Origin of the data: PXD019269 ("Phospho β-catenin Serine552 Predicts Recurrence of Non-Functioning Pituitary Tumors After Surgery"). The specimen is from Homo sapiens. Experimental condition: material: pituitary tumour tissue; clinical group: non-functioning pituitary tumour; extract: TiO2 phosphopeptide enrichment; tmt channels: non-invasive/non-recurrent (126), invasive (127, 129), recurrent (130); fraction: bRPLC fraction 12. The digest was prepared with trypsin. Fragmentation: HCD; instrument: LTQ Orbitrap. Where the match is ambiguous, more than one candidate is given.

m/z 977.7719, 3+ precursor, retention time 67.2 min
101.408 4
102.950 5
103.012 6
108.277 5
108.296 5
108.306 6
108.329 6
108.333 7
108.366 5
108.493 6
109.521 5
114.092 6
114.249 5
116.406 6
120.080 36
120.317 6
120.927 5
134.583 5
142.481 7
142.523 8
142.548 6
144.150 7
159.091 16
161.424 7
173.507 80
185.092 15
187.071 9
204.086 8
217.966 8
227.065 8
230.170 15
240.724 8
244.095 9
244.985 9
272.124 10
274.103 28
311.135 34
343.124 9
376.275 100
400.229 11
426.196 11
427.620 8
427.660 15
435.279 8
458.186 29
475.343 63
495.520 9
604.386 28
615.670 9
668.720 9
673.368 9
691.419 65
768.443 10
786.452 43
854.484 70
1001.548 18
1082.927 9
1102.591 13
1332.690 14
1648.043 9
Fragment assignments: 376.275 -> y(1) +K(tmt) | 475.343 -> y(2) +V | 604.386 -> y(3) +E | 691.419 -> y(4) +S | 854.484 -> y(5) +Y | 1001.548 -> y(6) +F | 1102.591 -> y(7) +T | 185.092 -> b(2) +(ac)-AA | 272.124 -> b(3) +S | 458.186 -> b(5) +GE | 311.135 -> b(4)-H2O | 187.071 -> GE internal | 274.103 -> SGE internal | 120.080 -> immonium F | 230.170 -> whole tag
Call: (ac)-AASGESGTSGGGGSTEEAFM(ox)TFYSEVK(tmt)
Chance of being right: 90%
Modifications: acetylation on the N-terminus, oxidation on M20 and a TMT 6/10/11-plex tag on K27 | Formula: C121[13C]4H188N29[15N]O49S | Monoisotopic mass: 2930.2967 Da | Explained intensity: 54% | Bonds covered: 10 of 26 | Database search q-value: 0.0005 | Protein's organism: Homo sapiens